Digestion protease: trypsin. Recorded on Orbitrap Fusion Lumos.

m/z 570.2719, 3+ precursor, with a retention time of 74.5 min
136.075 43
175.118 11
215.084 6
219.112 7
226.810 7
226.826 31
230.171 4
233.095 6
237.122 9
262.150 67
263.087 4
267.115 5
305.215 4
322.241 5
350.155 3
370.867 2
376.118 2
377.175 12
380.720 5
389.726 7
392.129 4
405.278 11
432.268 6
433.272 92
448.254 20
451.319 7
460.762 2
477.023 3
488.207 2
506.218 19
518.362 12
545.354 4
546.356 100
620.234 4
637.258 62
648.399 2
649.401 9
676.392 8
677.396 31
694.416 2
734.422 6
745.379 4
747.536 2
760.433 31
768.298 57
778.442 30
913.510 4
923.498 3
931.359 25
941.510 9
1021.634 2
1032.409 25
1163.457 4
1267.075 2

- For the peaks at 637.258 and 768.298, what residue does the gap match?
  The separation is 131.040, consistent with methionine (M) at residue mass 131.040.

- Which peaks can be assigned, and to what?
  175.118 y_1+ +R
262.150 y_2+ +S
377.175 y_3+ +D
506.218 y_4+ +E
637.258 y_5+ +M
768.298 y_6+ +M
931.359 y_7+ +Y
1032.409 y_8+ +T
1163.457 y_9+ +M
433.272 b_1+ +[TMTpro]-Q
546.356 b_2+ +L
677.396 b_3+ +M
778.442 b_4+ +T
941.510 b_5+ +Y
488.207 y_4-H2O+
620.234 y_5-NH3+
760.433 b_4-H2O+
923.498 b_5-H2O+
405.278 a_1+
518.362 a_2+
649.401 a_3+
913.510 a_5+
215.084 int(MT-H2O)
233.095 int(MT)
263.087 int(MM)
376.118 int(MED)
392.129 int(MME)
136.075 imm. Y
305.215 whole tag

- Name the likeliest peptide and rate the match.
  [TMTpro]-QLMTYMMEDSR
Estimated probability: 99%